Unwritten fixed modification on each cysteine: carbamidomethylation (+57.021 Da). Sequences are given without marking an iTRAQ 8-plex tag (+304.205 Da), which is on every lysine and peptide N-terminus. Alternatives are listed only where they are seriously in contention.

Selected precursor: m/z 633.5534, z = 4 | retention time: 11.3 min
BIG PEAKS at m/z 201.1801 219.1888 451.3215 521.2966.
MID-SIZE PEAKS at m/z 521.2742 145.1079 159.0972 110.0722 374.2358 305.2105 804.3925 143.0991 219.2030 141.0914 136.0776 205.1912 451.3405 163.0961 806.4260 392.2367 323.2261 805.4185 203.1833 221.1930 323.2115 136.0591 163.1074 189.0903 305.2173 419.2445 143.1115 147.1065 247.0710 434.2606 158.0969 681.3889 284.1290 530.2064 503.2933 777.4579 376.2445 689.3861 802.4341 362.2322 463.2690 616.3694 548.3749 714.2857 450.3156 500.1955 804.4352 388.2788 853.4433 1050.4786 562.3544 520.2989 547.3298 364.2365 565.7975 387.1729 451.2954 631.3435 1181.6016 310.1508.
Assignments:
305.2173	cleaved tag
451.3215	y1
521.2966	b2
681.3889	y3
689.3861	b4
804.3925	b5
853.4433	y5
1050.4786	b7
Rank 1: SEPADMDTTVPTEGDDDK
ID confidence: probable
Modifications: only the fixed ones
Monoisotopic mass: 2530.1842 Da
Explained intensity: 16%
Measured neutral mass: 2530.184 Da

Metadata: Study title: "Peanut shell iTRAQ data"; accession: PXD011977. The sample was sourced from Arachis hypogaea. Digestion enzyme: trypsin. Acquisition was done on TripleTOF 5600.